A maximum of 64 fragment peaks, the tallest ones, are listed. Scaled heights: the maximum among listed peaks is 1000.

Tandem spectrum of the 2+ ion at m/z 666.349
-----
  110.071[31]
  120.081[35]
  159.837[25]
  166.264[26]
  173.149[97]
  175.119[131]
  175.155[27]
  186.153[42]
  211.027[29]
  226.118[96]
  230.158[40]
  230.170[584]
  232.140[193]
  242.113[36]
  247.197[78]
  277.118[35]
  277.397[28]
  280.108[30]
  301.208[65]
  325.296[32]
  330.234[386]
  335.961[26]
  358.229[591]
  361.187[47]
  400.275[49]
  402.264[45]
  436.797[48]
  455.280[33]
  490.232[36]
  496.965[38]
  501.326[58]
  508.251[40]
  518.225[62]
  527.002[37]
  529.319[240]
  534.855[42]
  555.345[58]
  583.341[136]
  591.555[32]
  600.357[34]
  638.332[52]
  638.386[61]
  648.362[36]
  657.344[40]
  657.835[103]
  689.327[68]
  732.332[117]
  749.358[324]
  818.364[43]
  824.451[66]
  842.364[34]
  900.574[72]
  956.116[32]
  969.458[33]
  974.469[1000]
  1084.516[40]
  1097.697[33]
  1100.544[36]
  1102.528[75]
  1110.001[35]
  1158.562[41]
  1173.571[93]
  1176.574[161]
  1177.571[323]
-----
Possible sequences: {"(tmt)-QPQPGSFEGR": 0.99}
Modified residues: a TMT 6/10/11-plex tag on the N-terminus | Calculated mass: 1330.6833 Da | Explained intensity: 62% | Backbone bonds with an ion: 7 of 9 | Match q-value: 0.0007 | Protein: Methionine--tRNA ligase, cytoplasmic (MARS1, A0A8C0MJ30) | Taxon: Canis lupus | Observed mass: 1330.683 Da | Residues the ladder does not order: P4-S6
Annotation: 974.469 is y9, 358.229 is b1, 230.170 is tag ion, 330.234 is a1, 749.358 is y7, 232.140 is y2, 583.341 is b3, 175.119 is y1, 732.332 is y7-NH3, 657.835 is parent-NH3(2+), 226.118 is internal-PQ, 824.451 is b6, 518.225 is internal-PGSFE, 555.345 is a3, 361.187 is y3, 657.344 is parent-H2O(2+), 508.251 is y4, 242.113 is internal-PGS, 277.118 is internal-FE, 120.081 is F immonium, 455.280 is b2

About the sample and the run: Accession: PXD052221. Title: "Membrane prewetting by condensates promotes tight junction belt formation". Material from Canis lupus familiaris was analysed. Experimental condition: strain: MDCK-II. Protein digestion was performed with trypsin. Instrument for these spectra: Orbitrap Fusion Lumos.